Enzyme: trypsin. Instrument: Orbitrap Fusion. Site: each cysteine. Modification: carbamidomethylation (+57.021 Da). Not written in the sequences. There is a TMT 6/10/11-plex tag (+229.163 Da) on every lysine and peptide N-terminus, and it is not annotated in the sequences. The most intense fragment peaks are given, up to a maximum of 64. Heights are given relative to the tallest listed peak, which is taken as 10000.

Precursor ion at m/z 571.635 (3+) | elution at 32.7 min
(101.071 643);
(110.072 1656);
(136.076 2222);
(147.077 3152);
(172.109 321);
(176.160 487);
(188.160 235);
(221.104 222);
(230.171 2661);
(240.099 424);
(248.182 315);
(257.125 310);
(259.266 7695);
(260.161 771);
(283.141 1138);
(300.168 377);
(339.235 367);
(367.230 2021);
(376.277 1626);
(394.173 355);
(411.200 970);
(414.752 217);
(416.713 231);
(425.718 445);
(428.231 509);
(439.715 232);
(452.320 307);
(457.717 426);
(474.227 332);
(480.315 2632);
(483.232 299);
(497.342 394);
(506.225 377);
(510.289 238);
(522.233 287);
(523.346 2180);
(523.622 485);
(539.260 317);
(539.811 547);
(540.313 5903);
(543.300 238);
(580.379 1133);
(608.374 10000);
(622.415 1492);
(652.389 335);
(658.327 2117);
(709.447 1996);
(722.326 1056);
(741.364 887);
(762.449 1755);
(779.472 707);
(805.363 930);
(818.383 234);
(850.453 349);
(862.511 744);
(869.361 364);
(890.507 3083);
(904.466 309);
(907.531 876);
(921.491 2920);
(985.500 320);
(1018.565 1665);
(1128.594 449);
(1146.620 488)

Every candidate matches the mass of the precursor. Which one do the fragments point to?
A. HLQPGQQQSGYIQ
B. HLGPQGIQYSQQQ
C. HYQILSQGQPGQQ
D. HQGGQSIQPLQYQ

A, which is HLQPGQQQSGYIQ.

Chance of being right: 99%
Annotation: 101.07: immonium Q, 110.07: immonium H, 136.08: immonium Y, 147.08: y1, 230.17: tag ion, 257.13: int. QQ, 260.16: y2, 283.14: int. QPG, 339.24: a1, 367.23: b1, 411.20: int. QPGQ, 452.32: a2, 480.32: b2, 539.26: int. PGQQQ, 580.38: a3, 608.37: b3, 762.45: b5, 862.51: a6, 890.51: b6, 1018.57: b7, 1146.62: b8
Apparently also in the isolation window: TM[Oxidation]EDM[Oxidation]HSVFK, 3+, precursor 572.29. Ions: 376.28: y1, 523.35: y2, 622.42: y3, 709.45: y4, 722.33: b4, 869.36: b5